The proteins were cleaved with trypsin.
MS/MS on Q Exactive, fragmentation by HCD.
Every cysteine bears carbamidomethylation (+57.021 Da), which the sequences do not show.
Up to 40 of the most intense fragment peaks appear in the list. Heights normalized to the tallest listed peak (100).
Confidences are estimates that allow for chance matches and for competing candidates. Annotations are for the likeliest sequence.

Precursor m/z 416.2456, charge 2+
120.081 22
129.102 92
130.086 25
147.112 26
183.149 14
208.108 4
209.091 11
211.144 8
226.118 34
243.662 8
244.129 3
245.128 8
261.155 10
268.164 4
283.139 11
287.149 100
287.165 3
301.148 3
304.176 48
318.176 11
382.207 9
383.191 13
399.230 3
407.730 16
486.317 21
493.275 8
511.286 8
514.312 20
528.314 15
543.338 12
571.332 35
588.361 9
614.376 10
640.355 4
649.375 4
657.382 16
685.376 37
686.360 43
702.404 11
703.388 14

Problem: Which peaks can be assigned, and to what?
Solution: 120.081: immonium F, 129.102: y1-H2O, 130.086: y1-NH3, 147.112: y1, 183.149: internal PL-CO, 211.144: internal PL, 244.129: y2-NH3, 261.155: y2, 268.164: internal PLG, 287.149: b2-NH3, 301.148: y3-NH3, 304.176: b2, 318.176: y3, 382.207: internal PLGN, 407.730: precursor-NH3++, 486.317: a4, 511.286: y5-NH3, 514.312: b4, 528.314: y5, 543.338: a5, 571.332: b5, 657.382: a6, 685.376: b6

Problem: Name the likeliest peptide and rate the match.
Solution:
  FRPLGNK: fairly high